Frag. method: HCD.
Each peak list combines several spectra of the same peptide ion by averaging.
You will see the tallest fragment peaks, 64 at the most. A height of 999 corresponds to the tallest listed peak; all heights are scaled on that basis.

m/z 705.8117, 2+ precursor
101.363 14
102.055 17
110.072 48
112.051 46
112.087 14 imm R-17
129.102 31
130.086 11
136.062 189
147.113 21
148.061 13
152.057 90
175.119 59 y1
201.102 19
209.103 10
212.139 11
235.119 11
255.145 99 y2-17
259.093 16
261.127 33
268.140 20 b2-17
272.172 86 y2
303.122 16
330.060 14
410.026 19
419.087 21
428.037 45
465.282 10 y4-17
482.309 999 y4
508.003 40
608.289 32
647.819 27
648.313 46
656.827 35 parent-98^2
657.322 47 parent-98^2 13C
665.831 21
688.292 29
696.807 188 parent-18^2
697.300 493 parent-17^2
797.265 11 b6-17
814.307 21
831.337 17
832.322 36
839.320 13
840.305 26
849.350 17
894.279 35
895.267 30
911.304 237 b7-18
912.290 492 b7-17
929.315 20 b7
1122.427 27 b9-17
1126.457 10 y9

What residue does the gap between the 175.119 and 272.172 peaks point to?
The gap amounts to 97.053; the matching residue is proline (P) at residue mass 97.053.

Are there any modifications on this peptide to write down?
Yes - phosphorylation on Y4.

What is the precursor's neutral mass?
Subtract 1.00728 from the m/z and multiply the result by 2: 1409.609 Da.

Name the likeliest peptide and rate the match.
1. QRDY[+79.9663]GNDPLPR (very high)

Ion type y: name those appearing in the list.
y1, y2, y4 and y9.

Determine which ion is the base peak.
The identity of the m/z 482.309 peak is y4: the last 4 residues (PLPR), charge 1+.

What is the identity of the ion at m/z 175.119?
m/z 175.119: y1, the last residue (R), charge 1+.